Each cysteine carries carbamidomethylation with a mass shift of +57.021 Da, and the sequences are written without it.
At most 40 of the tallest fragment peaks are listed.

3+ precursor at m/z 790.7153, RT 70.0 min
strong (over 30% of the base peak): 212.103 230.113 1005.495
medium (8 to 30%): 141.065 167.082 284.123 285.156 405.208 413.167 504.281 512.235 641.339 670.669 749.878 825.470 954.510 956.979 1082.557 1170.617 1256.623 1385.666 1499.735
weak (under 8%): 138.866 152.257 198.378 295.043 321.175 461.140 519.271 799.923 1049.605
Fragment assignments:
- y3 +TER, 405.208
- y4 +V, 504.281
- y5 +H, 641.339
- y5^2, 321.175
- y7 +AL, 825.470
- y8 +E, 954.510
- y9 +Q, 1082.557
- y11 +SS, 1256.623
- y12 +E, 1385.666
- y13^2 +L, 749.878
- y17^2, 956.979
- y18^2 +P, 1005.495
- b3 +GTA, 230.113
- b2-18, 141.065
- b3-18, 212.103
- internal-PGE, 284.123
- internal-PGEE, 413.167
- internal-PGEEV, 512.235
Sequence: GTAMPGEEVLESSQEALHVTER
Reliability: almost certain
Modifications: none | Share of listed intensity explained: 77% | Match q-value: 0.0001 | Protein: Gremlin-1 (Grem1, O70326) | Residues: 65-86 | Order not shown by the fragments: G1-A3, G6-V9, A16-L17, T20-R22

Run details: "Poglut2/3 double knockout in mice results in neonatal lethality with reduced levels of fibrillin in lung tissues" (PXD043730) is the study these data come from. Organism: Mus musculus. Peptides were generated by digestion with trypsin. The spectra come from Q Exactive, and fragmentation was by HCD.